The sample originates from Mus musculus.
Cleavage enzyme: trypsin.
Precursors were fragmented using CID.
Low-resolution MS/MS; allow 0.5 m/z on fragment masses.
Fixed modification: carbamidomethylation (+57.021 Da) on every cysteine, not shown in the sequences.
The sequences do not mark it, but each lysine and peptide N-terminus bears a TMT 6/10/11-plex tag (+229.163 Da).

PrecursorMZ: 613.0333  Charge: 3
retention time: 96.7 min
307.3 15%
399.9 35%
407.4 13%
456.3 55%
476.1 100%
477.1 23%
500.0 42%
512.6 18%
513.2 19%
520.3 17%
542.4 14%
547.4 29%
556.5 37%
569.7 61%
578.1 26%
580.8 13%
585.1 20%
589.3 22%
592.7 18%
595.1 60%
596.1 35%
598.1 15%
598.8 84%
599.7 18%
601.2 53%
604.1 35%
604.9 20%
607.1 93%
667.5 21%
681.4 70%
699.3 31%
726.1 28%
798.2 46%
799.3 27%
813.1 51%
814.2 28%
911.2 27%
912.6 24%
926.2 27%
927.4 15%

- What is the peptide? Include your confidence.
  VGLEAVLLSLHPGFR [0.99]

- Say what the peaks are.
  476.1 = y4; 726.1 = y6; 813.1 = y7; 407.4 = y7²⁺; 926.2 = y8; 520.3 = y9²⁺; 569.7 = y10²⁺; 699.3 = b5; 798.2 = b6; 911.2 = b7; 456.3 = b7²⁺; 512.6 = b8²⁺; 556.5 = b9²⁺; 681.4 = b11²⁺; 595.1 = y5-H2O; 547.4 = b9-H2O²⁺; 607.1 = precursor-H2O³⁺; 477.1 = y4 isotope; 799.3 = b6 isotope; 814.2 = y7 isotope; 927.4 = y8 isotope

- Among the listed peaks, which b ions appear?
  b5, b6, b7, b8, b9 and b11.